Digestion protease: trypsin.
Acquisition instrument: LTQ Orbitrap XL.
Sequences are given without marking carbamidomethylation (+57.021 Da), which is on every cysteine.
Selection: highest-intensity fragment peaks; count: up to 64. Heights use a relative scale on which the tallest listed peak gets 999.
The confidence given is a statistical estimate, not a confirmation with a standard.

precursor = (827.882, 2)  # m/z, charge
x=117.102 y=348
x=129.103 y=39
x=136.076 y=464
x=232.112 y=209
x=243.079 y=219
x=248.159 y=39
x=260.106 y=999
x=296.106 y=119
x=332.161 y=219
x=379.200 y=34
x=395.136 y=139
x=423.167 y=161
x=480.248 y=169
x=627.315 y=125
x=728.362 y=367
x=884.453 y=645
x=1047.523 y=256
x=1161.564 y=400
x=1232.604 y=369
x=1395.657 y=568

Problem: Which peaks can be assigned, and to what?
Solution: 260.11 is b2, 884.45 is y8, 1395.66 is y12, 136.08 is imm. Y, 1161.56 is y10, 1232.60 is y11, 728.36 is y6, 1047.52 is y9, 232.11 is a2, 480.25 is y4, 423.17 is b3, 395.14 is int. CYA, 627.32 is y5, 248.16 is y2, 129.10 is y1-18, 379.20 is y3

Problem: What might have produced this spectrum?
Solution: VCYANYGVTFTMTK
Match confidence: 99%

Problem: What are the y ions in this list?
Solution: y2, y3, y4, y5, y6, y8, y9, y10, y11 and y12.